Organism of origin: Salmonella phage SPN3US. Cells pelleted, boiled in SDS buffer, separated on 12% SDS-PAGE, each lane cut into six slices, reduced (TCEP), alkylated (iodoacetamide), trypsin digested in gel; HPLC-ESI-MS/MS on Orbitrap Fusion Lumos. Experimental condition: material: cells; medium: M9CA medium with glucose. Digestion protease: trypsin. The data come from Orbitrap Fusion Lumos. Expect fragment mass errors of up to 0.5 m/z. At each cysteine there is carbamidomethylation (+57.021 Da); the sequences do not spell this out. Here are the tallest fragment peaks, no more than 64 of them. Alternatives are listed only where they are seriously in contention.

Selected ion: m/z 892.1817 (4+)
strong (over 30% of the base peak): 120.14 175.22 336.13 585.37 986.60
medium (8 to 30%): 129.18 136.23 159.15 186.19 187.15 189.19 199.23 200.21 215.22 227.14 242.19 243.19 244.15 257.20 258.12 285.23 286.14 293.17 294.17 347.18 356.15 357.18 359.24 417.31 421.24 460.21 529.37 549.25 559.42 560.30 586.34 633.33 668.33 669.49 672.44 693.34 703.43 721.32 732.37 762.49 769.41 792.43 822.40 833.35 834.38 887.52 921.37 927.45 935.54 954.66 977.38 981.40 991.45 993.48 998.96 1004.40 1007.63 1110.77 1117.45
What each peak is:
| m/z | ion |
|---|---|
| 175.22 | y1 +R |
| 359.24 | y3 +AI |
| 585.37 | y5 +PE |
| 293.17 | y5(2+) |
| 732.37 | y6 +M[Oxidation] |
| 833.35 | y7 +T |
| 417.31 | y7(2+) |
| 991.45 | y9 +SA |
| 986.60 | y18(2+) |
| 189.19 | b2 +MG |
| 336.13 | b3 +F |
| 693.34 | b6 +IED |
| 792.43 | b7 +V |
| 921.37 | b8 +E |
| 1004.40 | b9-H2O |
| 998.96 | b18-H2O(2+) |
| 421.24 | a4 |
| 120.14 | Imm-F |
| 586.34 | y5 isotope |
Candidate peptides: {"MGFIEDVETIM[Oxidation]AQIPEGHQTALFSATM[Oxidation]PEAIR": "90%"}
Calculated monoisotopic mass: 3564.6939 Da
Error: +1.1 ppm
Explained intensity: 41%
Cleavages seen: 12 of 31